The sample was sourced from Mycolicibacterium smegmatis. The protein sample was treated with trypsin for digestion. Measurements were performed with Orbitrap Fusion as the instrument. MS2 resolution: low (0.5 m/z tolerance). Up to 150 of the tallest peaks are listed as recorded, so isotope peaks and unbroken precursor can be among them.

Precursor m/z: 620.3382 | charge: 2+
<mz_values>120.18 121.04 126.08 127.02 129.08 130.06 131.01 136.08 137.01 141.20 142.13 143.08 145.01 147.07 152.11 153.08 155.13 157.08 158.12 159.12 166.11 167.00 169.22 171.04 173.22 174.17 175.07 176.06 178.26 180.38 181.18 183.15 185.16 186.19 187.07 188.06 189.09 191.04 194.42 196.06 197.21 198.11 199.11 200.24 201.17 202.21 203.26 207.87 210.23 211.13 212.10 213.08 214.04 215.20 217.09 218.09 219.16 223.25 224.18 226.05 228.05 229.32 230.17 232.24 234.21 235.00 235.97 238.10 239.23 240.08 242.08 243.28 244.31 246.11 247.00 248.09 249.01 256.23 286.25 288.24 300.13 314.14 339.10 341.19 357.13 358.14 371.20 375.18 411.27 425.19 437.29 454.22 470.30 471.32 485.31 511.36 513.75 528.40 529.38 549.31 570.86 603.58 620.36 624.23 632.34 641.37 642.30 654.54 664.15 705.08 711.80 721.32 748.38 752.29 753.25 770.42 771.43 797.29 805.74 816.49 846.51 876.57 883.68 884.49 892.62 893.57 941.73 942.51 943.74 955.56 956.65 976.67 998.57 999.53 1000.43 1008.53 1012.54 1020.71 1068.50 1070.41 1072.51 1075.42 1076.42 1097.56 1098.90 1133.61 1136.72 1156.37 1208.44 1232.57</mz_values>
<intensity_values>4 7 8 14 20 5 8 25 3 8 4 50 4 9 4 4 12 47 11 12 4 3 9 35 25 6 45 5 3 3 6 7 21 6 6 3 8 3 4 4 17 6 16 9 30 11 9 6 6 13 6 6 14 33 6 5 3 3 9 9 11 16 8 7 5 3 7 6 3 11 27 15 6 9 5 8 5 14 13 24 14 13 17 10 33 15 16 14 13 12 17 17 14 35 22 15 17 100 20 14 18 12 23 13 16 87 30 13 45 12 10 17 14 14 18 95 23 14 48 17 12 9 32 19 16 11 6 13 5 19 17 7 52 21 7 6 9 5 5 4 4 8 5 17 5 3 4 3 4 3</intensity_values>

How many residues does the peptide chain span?
Residue count: 12.

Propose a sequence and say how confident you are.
{"AAVDIELGPQAR": 0.99}

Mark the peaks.
175.07: y1
246.11: y2
471.32: y4
528.40: y5
641.37: y6
770.42: y7
883.68: y8
998.57: y9
1097.56: y10
549.31: y10²⁺
143.08: b2
242.08: b3
357.13: b4
470.30: b5
157.08: y1-H2O
454.22: y4-NH3
224.18: b3-H2O
339.10: b4-H2O
529.38: y5 isotope
642.30: y6 isotope
771.43: y7 isotope
884.49: y8 isotope
999.53: y9 isotope

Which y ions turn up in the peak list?
y1, y2, y4, y5, y6, y7, y8, y9 and y10.

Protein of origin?
Enoyl-CoA hydratase (MSMEG_4709, A0R1D1), residues 222 to 233.

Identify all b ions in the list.
b2, b3, b4 and b5.